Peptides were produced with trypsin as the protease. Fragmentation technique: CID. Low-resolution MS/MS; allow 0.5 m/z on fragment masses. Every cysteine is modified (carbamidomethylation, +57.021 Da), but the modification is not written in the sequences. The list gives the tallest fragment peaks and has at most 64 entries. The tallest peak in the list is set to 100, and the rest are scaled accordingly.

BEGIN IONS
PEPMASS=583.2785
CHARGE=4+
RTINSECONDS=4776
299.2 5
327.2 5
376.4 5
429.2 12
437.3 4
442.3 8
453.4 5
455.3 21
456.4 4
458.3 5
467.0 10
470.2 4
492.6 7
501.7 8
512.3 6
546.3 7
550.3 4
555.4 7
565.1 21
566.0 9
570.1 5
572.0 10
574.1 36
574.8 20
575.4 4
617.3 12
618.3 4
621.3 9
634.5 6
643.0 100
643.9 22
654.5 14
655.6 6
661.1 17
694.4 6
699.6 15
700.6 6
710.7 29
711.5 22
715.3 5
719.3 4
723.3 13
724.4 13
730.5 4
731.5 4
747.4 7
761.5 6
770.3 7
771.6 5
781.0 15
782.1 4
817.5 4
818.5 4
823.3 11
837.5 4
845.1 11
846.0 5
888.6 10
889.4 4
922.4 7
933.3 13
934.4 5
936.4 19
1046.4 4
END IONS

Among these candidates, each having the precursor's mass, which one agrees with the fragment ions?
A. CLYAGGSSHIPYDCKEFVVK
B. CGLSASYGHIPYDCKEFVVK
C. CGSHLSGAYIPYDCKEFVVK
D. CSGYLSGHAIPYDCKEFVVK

Best fit: C
How many b and y ions match? 16 for A, 14 for B, 20 for C and 15 for D.

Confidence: 0.99
Peak assignments:
  621.3 y5
  455.3 y7++
  643.0 y10++
  429.2 y10+++
  699.6 y11++
  781.0 y12++
  845.1 y14++
  888.6 y15++
  442.3 b4
  555.4 b5
  770.3 b8
  933.3 b9
  1046.4 b10
  327.2 y3-H2O
  731.5 y6-H2O
  467.0 b9++ or y11+++
  934.4 b9 isotope